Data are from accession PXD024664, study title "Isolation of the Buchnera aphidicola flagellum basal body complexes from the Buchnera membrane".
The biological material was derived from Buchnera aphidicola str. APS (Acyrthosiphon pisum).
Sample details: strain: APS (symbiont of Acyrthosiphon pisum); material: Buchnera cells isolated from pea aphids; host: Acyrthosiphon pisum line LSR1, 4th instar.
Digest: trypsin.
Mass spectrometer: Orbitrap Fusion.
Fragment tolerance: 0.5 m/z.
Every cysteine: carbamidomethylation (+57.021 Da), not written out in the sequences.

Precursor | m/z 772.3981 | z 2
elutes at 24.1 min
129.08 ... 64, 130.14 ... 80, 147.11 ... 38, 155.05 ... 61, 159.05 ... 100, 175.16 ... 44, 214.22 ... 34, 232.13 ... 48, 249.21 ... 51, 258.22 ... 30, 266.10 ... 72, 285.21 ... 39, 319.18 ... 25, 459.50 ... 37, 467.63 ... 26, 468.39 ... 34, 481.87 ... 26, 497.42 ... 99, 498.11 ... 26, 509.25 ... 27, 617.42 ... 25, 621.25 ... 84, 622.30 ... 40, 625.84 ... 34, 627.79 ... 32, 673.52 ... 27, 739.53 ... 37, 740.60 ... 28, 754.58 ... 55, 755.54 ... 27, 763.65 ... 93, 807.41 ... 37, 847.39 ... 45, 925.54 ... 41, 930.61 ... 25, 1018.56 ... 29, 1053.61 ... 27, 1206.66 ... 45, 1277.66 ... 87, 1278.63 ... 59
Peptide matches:
  RPVDIASWQNTEK | 99%
PTMs: none | Theoretical neutral mass: 1542.7791 Da | Precursor error: +1.7 ppm | Bonds covered: 5 of 12 | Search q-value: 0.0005 | Protein match: Acetylglutamate kinase (argB, P57157) | Position in protein: 229-241 | Neutral mass: 1542.782 Da | Residues the ladder does not order: R1-D4, I5-S7, N10-E12
Fragment annotation: 147.11 -> y1; 468.39 -> b4; 739.53 -> b7; 925.54 -> b8; 1053.61 -> b9; 258.22 -> y2-18; 129.08 -> a1 or y1-18; 763.65 -> precursor-18(2+); 159.05 -> imm W